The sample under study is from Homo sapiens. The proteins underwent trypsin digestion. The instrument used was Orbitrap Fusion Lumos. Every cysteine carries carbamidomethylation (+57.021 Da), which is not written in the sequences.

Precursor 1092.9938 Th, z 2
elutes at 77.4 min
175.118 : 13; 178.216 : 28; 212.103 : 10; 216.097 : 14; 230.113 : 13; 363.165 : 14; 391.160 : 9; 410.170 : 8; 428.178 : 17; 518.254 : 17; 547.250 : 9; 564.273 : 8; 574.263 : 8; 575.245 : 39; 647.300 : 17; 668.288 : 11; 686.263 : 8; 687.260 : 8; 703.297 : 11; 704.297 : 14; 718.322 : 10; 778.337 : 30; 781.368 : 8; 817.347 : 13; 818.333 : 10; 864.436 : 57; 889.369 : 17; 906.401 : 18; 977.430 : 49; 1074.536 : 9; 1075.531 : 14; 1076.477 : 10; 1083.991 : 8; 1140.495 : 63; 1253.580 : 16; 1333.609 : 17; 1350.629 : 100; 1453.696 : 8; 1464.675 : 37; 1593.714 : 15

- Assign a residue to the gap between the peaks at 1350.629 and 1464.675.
  The residue mass of asparagine (N) is 114.043, which matches the gap of 114.046.

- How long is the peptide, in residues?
  The peptide has 18 residues.

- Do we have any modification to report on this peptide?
  Nope.

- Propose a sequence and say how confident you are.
  * QTTNFENPIYAQMENEQK: 0.99

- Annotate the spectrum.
  b2-H2O+ 212.103, TN internal 216.097, b2+ 230.113, TNF internal 363.165, NFE internal 391.160, b4-NH3+ 428.178, y4+ 518.254, b5-H2O+ 574.263, b5-NH3+ 575.245, y5+ 647.300, b6-H2O+ 703.297, y6+ 778.337, b7-H2O+ 817.347, b7-NH3+ 818.333, y7-NH3+ 889.369, y7+ 906.401, y8+ 977.430, p-H2O++ 1083.991, y9+ 1140.495, y10+ 1253.580, y11-NH3+ 1333.609, y11+ 1350.629, y12+ 1464.675, y13+ 1593.714

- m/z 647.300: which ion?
  At m/z 647.300 the ion is y5+, which denotes the last 5 residues (ENEQK), charge 1+.

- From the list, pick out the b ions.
  b2.

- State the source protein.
  Low-density lipoprotein receptor-related protein 2 (LRP2, P98164), residues 4589 to 4606.

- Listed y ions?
  y4, y5, y6, y7, y8, y9, y10, y11, y12 and y13.